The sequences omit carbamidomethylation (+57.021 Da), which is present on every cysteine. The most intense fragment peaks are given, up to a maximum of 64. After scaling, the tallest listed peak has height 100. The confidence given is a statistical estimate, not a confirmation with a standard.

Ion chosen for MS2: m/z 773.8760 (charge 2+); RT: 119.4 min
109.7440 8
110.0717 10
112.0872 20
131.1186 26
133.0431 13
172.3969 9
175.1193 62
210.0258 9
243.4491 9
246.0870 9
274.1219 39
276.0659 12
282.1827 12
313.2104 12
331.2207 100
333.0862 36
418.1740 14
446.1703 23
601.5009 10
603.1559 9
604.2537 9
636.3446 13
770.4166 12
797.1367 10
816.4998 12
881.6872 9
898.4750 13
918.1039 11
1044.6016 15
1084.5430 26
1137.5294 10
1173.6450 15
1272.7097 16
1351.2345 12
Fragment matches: 175.1193 [y1] | 331.2207 [y2] | 636.3446 [y10++] | 276.0659 [b2] | 333.0862 [b3] | 446.1703 [b4] | 313.2104 [y2-H2O] | 770.4166 [y6-NH3] | 898.4750 [y7-NH3] | 133.0431 [a1] | 418.1740 [a4] | 112.0872 [imm. R-NH3]
Top candidate: CDGLWQELVDRR - probable, 90%
PTMs: only the fixed ones
Precursor mass error: +1.1 ppm
Share of listed intensity explained: 53%
Cleavages seen: 5 of 11
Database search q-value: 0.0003
Measured neutral mass: 1545.737 Da
Order taken from the database: C1-D2, W5-D10

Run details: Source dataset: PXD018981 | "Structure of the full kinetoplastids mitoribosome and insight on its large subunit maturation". Organisms in this study: Leishmania tarentolae and Trypanosoma cruzi cruzi. Protein digestion was performed with trypsin. Analysis was carried out on Q Exactive.